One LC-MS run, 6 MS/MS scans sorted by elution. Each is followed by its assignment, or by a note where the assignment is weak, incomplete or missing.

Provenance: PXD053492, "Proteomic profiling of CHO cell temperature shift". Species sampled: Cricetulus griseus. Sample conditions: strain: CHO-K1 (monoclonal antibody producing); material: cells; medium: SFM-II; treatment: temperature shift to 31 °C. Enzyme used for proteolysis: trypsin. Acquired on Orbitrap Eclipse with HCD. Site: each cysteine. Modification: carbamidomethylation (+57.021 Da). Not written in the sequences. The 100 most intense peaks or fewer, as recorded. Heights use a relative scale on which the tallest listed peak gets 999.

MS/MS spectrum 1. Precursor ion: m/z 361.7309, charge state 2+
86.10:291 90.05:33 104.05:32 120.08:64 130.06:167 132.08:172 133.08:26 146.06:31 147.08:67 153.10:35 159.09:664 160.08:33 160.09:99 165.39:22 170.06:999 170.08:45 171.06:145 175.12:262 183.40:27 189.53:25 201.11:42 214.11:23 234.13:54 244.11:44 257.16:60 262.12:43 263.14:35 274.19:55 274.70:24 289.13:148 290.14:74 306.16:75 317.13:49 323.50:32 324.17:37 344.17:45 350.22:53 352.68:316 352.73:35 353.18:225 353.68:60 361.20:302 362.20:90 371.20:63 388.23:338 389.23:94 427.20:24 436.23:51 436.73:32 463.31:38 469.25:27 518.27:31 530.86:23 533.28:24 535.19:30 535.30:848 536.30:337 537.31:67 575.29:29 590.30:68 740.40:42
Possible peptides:
- LVHIIGA: tentative, 55%
Marked peaks:
86.10,Imm-L/I
90.05,y1
147.08,y2
350.22,b3
352.73,p-H2O^2+
463.31,b4

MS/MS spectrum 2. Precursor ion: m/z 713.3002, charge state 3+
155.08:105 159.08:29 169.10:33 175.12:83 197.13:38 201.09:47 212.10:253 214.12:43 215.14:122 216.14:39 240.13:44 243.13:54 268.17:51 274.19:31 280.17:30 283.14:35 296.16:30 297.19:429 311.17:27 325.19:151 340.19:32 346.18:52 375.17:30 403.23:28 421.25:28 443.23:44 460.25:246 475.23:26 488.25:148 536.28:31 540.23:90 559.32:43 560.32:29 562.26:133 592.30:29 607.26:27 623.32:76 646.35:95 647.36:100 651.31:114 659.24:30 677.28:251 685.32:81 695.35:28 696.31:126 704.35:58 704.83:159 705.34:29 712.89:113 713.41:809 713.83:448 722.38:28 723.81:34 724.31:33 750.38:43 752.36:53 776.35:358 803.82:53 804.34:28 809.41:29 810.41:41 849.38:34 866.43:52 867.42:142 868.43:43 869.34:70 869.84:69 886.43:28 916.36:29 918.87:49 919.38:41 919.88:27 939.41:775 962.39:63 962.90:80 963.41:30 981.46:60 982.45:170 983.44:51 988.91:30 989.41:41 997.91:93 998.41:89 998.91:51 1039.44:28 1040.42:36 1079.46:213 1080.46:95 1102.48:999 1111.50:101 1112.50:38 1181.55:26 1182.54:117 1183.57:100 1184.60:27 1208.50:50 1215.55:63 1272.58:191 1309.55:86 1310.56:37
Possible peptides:
- AAASVMCHTEPDDTDDFVR picked at isotope +1: firm, 99%
Marked peaks:
175.12,y1
214.12,b3
274.19,y2
283.14,b4-H2O
421.25,y3
536.28,y4
540.23,y9^2+
651.31,y5
723.81,y12^2+
724.31,y12^2+ M+1
752.36,y6
803.82,y13^2+
849.38,y7-H2O
869.34,y14^2+
869.84,y14^2+ M+1
918.87,y15^2+
962.39,y16^2+
962.90,y16^2+ M+1
963.41,y16^2+ M+2
988.91,y17-H2O^2+
989.41,y17-NH3^2+
997.91,y17^2+
998.41,y17^2+ M+1
998.91,y17^2+ M+2
1040.42,b10-H2O
1079.46,y9
1080.46,y9 M+1
1208.50,y10
1309.55,y11
1310.56,y11 M+1

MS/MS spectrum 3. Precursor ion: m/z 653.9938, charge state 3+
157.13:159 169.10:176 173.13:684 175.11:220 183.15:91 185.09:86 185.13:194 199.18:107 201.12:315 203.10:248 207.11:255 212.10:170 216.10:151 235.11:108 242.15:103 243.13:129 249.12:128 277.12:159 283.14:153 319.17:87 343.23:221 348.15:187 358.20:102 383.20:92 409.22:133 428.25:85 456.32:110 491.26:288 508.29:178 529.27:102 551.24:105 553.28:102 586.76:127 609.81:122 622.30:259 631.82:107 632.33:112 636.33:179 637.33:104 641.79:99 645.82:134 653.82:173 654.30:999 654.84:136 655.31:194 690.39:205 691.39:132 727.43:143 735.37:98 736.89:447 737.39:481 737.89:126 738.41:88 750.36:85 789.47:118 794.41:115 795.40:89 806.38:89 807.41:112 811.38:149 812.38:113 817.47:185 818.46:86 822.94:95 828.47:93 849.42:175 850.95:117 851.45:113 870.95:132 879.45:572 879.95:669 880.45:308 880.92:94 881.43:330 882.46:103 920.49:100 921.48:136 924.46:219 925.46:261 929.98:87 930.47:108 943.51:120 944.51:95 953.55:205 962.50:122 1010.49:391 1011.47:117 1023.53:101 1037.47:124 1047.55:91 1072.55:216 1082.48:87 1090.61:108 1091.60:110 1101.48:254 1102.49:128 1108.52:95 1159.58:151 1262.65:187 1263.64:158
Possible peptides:
- TTGGGNPIGDKLNIMTAGSR: good, 90%
Marked peaks:
175.11,a2
185.09,b2-H2O
203.10,b2
216.10,int. TGG
319.17,y3
383.20,int. PIGD
491.26,y5
622.30,y6
631.82,y12^2+
735.37,y7
736.89,y14^2+
737.39,y14^2+ M+1
737.89,y14^2+ M+2
849.42,y8
850.95,y17^2+
851.45,y17^2+ M+1
870.95,y18-NH3^2+
879.45,y18^2+
879.95,y18^2+ M+1
880.45,y18^2+ M+2
929.98,y19^2+
930.47,y19^2+ M+1
962.50,y9
1090.61,y10
1262.65,y12

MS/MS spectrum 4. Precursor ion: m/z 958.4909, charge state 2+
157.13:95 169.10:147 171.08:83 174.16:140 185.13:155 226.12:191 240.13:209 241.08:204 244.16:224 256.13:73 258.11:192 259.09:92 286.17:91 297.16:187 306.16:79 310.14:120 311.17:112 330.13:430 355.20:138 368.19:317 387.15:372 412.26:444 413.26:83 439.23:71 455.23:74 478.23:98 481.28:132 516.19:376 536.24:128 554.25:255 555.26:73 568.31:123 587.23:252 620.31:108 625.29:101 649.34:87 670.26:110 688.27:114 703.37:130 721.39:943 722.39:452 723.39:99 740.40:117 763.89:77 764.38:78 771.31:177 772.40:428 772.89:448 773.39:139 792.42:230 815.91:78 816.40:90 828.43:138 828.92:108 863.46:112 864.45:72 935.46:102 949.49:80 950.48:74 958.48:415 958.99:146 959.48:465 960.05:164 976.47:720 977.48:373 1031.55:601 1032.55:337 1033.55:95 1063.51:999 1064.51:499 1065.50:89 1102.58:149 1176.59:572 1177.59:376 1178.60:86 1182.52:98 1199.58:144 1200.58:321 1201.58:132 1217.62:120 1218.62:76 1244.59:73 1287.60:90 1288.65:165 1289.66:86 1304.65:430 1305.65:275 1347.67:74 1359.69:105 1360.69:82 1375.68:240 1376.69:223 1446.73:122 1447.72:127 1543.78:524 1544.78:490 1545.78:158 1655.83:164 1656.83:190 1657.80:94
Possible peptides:
- IATSPAAQLSPTELTEMR: firm, 99%
Marked peaks:
157.13,a2
185.13,b2
240.13,int. PAA
256.13,int. SPA
286.17,b3
306.16,y2
355.20,b4-H2O
368.19,int. PAAQ
481.28,int. PAAQL
536.24,y4
568.31,int. PAAQLS
649.34,y5
740.40,b8
763.89,y14-NH3^2+
764.38,y14-NH3^2+ M+1
772.40,y14^2+
772.89,y14^2+ M+1
773.39,y14^2+ M+2
815.91,y15^2+
949.49,p-H2O^2+
976.47,y8
977.48,y8 M+1
1063.51,y9
1064.51,y9 M+1
1065.50,y9 M+2
1176.59,y10
1177.59,y10 M+1
1178.60,y10 M+2
1287.60,y11-NH3
1304.65,y11
1305.65,y11 M+1
1375.68,y12
1376.69,y12 M+1
1446.73,y13
1543.78,y14
1544.78,y14 M+1
1545.78,y14 M+2

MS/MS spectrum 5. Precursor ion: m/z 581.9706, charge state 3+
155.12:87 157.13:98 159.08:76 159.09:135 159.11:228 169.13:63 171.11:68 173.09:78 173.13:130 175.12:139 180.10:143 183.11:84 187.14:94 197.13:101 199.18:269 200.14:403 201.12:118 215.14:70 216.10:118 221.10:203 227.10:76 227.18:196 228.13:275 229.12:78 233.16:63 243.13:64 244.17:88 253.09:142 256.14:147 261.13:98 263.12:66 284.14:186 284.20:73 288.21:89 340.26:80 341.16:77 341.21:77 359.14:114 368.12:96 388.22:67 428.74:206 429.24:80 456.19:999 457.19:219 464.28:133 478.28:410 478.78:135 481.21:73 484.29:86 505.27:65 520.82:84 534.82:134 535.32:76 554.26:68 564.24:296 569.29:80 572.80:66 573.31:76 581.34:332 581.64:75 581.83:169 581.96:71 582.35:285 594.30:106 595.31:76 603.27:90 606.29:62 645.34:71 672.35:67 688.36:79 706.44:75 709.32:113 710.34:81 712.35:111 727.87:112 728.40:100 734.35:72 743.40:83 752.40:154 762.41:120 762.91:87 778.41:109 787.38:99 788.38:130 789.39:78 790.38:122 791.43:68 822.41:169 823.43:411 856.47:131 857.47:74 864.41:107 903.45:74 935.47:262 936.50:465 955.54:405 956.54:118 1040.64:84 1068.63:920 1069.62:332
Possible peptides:
- IGLIHGHQVIPWGDMA: fair, 70%
Marked peaks:
159.09,Imm-W
171.11,b2
221.10,y2
284.20,b3
341.16,int. PWG
341.21,int. QVI
359.14,int. WGD
428.74,b8^2+
429.24,b8^2+ M+1
456.19,int. PWGD
457.19,int. PWGD M+1
478.28,b9^2+
478.78,b9^2+ M+1
534.82,b10^2+
535.32,b10^2+ M+1
762.41,b14^2+
762.91,b14^2+ M+1
778.41,y14-H2O^2+
856.47,b8
857.47,b8 M+1
955.54,b9
956.54,b9 M+1
1068.63,b10

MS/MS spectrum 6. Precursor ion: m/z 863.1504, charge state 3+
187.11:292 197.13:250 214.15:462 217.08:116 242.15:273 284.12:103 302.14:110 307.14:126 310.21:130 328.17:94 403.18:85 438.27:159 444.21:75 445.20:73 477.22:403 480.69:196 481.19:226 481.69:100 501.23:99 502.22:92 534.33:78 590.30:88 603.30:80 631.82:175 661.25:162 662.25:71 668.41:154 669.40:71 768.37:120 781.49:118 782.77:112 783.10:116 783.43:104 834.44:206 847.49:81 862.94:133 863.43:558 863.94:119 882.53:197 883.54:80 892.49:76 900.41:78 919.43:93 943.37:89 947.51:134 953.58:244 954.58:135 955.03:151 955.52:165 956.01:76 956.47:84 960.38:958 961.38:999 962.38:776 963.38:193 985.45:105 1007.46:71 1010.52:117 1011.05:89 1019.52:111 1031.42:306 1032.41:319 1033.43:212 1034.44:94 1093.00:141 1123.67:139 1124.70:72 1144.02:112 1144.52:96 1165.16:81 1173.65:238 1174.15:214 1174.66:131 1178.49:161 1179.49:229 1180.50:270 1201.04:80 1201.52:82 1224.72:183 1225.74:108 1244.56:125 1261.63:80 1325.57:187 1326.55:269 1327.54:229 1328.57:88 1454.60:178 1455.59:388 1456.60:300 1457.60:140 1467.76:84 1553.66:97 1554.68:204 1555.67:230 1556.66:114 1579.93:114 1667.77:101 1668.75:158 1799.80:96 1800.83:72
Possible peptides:
- QIPVLQTNN[Deamidated]GPSLTGLATIATHLVK: fair, 80%
- QIPVLQTN[Deamidated]NGPSLTGLATIATHLVK: speculative, 10%
The site of the modification is ambiguous.
Marked peaks under the best match:
214.15,a2
242.15,b2
438.27,b4
534.33,b5-NH3
668.41,y6
781.49,y7
782.77,y23^3+
783.10,y23^3+ M+1
783.43,y23^3+ M+2
882.53,y8
883.54,y8 M+1
953.58,y9
954.58,y9 M+1
955.03,y19^2+
955.52,y19^2+ M+1
1123.67,y11
1173.65,y23^2+
1174.15,y23^2+ M+1
1174.66,y23^2+ M+2
1224.72,y12